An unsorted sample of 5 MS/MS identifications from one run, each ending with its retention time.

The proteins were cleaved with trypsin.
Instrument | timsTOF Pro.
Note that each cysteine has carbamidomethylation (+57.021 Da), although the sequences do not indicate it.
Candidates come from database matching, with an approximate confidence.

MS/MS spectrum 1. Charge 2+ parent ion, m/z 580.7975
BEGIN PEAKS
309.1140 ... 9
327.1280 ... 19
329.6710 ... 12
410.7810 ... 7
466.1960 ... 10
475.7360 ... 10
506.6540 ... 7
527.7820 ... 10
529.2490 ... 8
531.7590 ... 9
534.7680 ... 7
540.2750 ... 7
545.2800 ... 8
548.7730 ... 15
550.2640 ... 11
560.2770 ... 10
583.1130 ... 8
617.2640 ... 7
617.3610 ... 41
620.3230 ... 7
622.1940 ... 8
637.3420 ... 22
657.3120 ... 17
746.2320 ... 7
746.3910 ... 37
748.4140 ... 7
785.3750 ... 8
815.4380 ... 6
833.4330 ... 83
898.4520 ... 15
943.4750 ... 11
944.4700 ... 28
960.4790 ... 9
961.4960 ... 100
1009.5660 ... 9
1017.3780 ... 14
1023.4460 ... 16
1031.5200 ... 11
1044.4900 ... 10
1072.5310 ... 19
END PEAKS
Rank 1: AQQSELIESR
Probability correct: 0.99
Explained peaks: 617.36 = y5 | 746.39 = y6 | 833.43 = y7 | 961.50 = y8 | 545.28 = y9^2+ | 657.31 = b6 | 815.44 = y7-H2O | 943.48 = y8-H2O | 944.47 = y8-NH3 | 1072.53 = y9-NH3
Eluted at 18.4 min

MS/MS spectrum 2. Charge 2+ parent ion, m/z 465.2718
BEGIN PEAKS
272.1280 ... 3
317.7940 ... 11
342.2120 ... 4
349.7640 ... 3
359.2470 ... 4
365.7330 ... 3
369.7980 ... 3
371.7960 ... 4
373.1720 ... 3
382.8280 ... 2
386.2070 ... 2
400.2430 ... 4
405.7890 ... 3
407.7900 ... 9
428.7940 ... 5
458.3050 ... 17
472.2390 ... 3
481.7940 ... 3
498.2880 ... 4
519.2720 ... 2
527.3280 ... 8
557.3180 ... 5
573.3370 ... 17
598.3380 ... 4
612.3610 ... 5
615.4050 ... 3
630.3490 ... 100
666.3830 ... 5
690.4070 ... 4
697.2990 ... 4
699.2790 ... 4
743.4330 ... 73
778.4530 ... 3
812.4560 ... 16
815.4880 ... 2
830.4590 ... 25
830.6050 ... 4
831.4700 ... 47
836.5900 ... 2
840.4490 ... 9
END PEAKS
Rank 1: VSIGDVLAR
Probability correct: 0.99
Explained peaks: 359.25 = y3 | 458.31 = y4 | 573.34 = y5 | 630.35 = y6 | 743.43 = y7 | 830.46 = y8 | 472.24 = b5 | 342.21 = y3-NH3 | 812.46 = y8-H2O | 666.38 = b7-H2O | 373.17 = int. SIGD
Eluted at 51.0 min

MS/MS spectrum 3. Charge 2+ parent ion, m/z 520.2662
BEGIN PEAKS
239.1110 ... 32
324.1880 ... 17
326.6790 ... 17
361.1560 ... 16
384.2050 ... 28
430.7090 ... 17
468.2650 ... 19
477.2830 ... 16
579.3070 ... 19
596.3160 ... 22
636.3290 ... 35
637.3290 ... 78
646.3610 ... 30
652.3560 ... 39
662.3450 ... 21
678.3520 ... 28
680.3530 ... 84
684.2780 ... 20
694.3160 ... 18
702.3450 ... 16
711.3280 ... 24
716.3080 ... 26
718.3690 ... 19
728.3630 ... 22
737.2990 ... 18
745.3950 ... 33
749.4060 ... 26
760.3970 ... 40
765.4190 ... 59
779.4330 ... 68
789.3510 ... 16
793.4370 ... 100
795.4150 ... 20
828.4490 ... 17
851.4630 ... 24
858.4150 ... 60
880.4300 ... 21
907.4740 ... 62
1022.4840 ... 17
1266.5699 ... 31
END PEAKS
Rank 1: FFRQTLNN
Probability correct: 0.99
Explained peaks: 745.40 = y6 | 579.31 = b4 | 680.35 = b5 | 793.44 = b6 | 907.47 = b7 | 728.36 = y6-NH3 | 662.35 = b5-H2O | 652.36 = a5
Eluted at 26.4 min

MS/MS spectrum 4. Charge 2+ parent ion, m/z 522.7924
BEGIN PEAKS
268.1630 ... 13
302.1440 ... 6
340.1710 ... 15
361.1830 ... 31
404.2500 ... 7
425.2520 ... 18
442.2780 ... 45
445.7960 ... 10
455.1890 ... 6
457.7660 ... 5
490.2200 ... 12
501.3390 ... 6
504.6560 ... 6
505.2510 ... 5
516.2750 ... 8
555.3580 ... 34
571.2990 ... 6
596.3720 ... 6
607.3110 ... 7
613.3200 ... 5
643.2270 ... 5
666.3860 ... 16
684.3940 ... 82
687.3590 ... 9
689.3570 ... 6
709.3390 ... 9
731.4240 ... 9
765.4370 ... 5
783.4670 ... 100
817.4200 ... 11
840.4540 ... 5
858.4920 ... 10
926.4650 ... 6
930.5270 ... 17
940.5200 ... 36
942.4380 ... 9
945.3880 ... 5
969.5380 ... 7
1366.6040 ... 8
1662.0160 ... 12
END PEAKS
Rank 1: NFVEIPVAR
Probability correct: 0.99
Explained peaks: 442.28 = y4 | 555.36 = y5 | 684.39 = y6 | 783.47 = y7 | 930.53 = y8 | 361.18 = b3 | 490.22 = b4 | 425.25 = y4-NH3 | 666.39 = y6-H2O | 268.16 = int. PVA
Eluted at 52.4 min

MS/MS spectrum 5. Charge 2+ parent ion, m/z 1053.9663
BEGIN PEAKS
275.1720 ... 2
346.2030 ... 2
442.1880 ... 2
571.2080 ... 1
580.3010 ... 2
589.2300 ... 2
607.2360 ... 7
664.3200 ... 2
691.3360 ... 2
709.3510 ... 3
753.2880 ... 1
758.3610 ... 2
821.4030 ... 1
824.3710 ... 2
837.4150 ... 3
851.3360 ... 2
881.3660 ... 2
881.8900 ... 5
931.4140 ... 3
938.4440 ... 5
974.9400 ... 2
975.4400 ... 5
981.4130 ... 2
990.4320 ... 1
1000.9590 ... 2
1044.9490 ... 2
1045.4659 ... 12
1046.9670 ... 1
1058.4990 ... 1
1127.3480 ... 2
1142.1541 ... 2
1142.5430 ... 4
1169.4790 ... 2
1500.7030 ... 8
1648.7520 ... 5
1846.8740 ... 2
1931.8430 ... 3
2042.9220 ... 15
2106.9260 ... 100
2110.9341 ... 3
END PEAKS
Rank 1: SASVDM[Oxidation]PFNGFTQEAYAQK
Probability correct: 0.99
Explained peaks: 275.17 = y2 | 346.20 = y3 | 580.30 = y5 | 709.35 = y6 | 837.42 = y7 | 938.44 = y8 | 1142.54 = y10 | 1500.70 = y13 | 824.37 = y14^2+ | 881.89 = y15^2+ | 931.41 = y16^2+ | 974.94 = y17^2+ | 607.24 = b6 | 1169.48 = b11 | 691.34 = y6-H2O | 1931.84 = y17-NH3 | 442.19 = b5-H2O | 589.23 = b6-H2O | 1044.95 = p-H2O^2+ | 1045.47 = p-NH3^2+ | 2106.93 = p | 975.44 = y17^2+ isotope
Eluted at 58.5 min